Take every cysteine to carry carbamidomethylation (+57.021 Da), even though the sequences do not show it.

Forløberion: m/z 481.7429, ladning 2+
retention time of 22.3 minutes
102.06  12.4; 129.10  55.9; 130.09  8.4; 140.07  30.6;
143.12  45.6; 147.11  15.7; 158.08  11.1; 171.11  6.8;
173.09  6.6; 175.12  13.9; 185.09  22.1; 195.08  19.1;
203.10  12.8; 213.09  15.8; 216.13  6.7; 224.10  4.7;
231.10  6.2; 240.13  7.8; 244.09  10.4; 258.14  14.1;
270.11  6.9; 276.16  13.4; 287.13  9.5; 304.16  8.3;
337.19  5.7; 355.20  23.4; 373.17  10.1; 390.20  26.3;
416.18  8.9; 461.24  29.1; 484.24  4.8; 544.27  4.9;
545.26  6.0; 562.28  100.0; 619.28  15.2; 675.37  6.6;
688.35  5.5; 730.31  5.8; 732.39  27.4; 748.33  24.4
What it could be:
- ETGITANEK - 0.99
Elemental formula: C39H67N11O17; Calculated mass: 961.4716 Da; Error: -0.4 ppm; Intensity explained: 69%; Bonds covered: 7 of 8; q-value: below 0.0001; Taxon: Homo sapiens; Neutral mass: 961.471 Da; Stretches of unproven order: E1-T2
Matched peaks:
102.06: a1
129.10: y1-H2O
130.09: y1-NH3
143.12: internal GI-CO
147.11: y1
171.11: internal GI
173.09: internal TA
203.10: a2
213.09: b2-H2O
231.10: b2
244.09: internal NE
258.14: y2-H2O
270.11: b3-H2O
276.16: y2
287.13: internal TAN
373.17: y3-NH3
390.20: y3
416.18: internal TANE
461.24: y4
484.24: b5-H2O
544.27: y5-H2O
545.26: y5-NH3
562.28: y5
675.37: y6
732.39: y7

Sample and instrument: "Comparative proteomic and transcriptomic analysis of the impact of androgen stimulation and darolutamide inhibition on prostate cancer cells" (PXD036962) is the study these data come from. Sample organism: Homo sapiens. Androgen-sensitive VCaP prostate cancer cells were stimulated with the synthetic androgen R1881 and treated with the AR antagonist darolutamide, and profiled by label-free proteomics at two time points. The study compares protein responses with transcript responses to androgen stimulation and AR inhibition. Sample conditions: strain: VCaP; material: prostate cancer cell line. Cleavage enzyme: trypsin. Measured on Q Exactive Plus (HCD).